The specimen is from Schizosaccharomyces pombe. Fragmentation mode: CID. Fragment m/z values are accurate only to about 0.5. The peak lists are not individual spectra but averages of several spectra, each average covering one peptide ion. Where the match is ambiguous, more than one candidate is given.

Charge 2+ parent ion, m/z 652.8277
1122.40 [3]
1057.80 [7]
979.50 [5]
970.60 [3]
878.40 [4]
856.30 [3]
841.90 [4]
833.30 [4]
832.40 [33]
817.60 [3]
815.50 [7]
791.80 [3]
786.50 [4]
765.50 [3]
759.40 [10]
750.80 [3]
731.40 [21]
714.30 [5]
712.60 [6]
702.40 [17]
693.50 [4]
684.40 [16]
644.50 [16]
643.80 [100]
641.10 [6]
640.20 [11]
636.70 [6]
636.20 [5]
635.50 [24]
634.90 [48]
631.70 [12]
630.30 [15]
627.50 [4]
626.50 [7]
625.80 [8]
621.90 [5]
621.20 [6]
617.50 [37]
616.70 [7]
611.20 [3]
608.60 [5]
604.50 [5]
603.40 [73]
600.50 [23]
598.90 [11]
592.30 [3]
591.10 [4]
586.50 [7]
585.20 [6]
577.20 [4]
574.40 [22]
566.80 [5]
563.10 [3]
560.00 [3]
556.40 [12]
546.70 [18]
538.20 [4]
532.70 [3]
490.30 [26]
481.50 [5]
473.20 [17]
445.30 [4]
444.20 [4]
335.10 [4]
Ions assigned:
335.10 → y3+
445.30 → a4+
473.20 → b4+
490.30 → y9++
556.40 → b5-H2O+
574.40 → b5+
603.40 → y6+
604.50 → y6+ 13C
643.80 → parent-H2O++
684.40 → b6-H2O+
702.40 → b6+
714.30 → y7-NH3+
731.40 → y7+
759.40 → b7+
815.50 → y8-NH3+
832.40 → y8+
833.30 → y8+ 13C
970.60 → b9+
979.50 → y9+
Putative peptide: Q(-17.03)TIFTQGPNSTK
Confidence: almost certain, 99%
Other contenders: -
Elemental formula: C57H89N15O20
Explained intensity: 50%
Organism: Schizosaccharomyces pombe
Residues whose order the peaks leave open: Q1-I3, P8-N9, S10-K12